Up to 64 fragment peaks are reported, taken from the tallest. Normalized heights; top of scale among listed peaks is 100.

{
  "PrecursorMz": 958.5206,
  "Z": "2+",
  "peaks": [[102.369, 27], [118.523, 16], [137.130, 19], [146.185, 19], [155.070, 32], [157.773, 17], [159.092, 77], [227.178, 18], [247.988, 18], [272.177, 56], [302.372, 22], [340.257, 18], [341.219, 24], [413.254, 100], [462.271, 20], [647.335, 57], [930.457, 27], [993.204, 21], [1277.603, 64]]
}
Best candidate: ILWILPYSPWPTTSGGK
P(correct): 0.90
Modified residues: none
Molecular formula: C94H138N20O23
Theoretical neutral mass: 1915.0244 Da
Matched intensity: 53%
Bond coverage: 5 of 16
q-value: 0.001
Observed mass: 1915.027 Da
Stretches of unproven order: P6-S8, P9-W10, P11-K17
Peaks accounted for:
| m/z | ion |
|---|---|
| 647.335 | y7 |
| 930.457 | y9 |
| 1277.603 | y12 |
| 227.178 | b2 |
| 413.254 | b3 |
| 159.092 | imm W |

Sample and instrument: Peptides were produced with trypsin as the protease. The peptides were measured on Orbitrap Fusion. Fragment peaks have been charge-reduced to 1+ wherever their charge could be determined.